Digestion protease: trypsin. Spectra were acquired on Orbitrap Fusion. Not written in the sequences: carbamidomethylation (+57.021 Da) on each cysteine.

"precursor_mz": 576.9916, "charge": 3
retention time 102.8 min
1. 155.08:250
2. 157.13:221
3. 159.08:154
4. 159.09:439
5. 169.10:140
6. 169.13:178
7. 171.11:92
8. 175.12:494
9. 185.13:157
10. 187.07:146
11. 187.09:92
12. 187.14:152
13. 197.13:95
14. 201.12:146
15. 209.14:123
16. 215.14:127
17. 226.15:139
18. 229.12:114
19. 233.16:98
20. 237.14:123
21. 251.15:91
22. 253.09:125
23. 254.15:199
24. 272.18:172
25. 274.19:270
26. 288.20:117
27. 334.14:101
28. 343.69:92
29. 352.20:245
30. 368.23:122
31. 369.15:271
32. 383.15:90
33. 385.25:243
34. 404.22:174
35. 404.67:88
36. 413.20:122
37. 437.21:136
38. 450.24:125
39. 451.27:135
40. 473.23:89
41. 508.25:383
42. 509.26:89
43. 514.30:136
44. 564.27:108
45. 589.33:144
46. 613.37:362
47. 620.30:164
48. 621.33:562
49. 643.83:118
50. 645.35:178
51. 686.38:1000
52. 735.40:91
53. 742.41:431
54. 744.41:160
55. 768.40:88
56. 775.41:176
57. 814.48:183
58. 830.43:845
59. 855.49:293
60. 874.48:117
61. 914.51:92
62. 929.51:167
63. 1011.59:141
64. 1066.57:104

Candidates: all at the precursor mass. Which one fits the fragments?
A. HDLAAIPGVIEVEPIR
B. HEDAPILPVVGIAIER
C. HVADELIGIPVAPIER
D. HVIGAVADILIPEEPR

Candidate A, HDLAAIPGVIEVEPIR. Matched ions (b and y): 14 for A, 1 for B, 3 for C and 3 for D.

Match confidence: 99%
Fragment assignments: 175.12 -> y1+ | 288.20 -> y2+ | 385.25 -> y3+ | 514.30 -> y4+ | 613.37 -> y5+ | 742.41 -> y6+ | 855.49 -> y7+ | 1011.59 -> y9+ | 253.09 -> b2+ | 437.21 -> b4+ | 508.25 -> b5+ | 621.33 -> b6+ | 775.41 -> b8+ | 874.48 -> b9+ | 368.23 -> y3-NH3+ | 254.15 -> int. PGV
Another precursor seems to contribute: ADFITLHVPLTDQTR (3+, m/z 576.31): 187.07 -> b2+ | 334.14 -> b3+ | 404.22 -> y3+ | 620.30 -> y5+ | 830.43 -> y7+ | 929.51 -> y8+